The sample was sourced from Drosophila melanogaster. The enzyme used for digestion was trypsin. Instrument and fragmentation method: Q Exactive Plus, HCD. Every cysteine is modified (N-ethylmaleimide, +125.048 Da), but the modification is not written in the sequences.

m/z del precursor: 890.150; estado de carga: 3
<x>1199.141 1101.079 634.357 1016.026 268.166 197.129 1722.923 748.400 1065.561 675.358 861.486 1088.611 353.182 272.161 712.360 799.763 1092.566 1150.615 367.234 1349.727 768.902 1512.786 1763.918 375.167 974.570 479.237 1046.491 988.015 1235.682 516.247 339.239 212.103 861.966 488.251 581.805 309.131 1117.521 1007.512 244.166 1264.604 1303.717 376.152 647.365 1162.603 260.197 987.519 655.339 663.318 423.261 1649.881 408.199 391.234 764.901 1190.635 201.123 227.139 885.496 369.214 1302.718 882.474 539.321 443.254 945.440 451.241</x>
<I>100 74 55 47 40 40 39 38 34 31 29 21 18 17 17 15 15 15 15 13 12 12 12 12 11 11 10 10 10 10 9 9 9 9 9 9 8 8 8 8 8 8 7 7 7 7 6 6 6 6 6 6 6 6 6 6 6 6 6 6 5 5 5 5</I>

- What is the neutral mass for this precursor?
  From (m/z − 1.00728) × 3 we get 2667.428 Da.

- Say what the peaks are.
  197.129: int. PV
212.103: int. NP
244.166: a3
260.197: y2
268.166: int. GIP
272.161: b3
309.131: int. GGGH
367.234: int. GIPV
369.214: b4
375.167: int. PNY
423.261: y3
488.251: int. PLYN
539.321: b6
634.357: y5
675.358: y11²⁺
748.400: y6
799.763: y22³⁺
861.486: y7
861.966: y14²⁺
974.570: y8
987.519: y17²⁺
988.015: y17²⁺ isotope
1007.512: y18-NH3²⁺
1016.026: y18²⁺
1065.561: y19²⁺
1088.611: y9
1092.566: y20-NH3²⁺
1101.079: y20²⁺
1150.615: y21²⁺
1190.635: y22-NH3²⁺
1199.141: y22²⁺
1235.682: y10
1349.727: y11
1512.786: y12
1722.923: y14

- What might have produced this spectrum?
    TGIPVAVGGGHPLYNFNLLNPNYIK 99%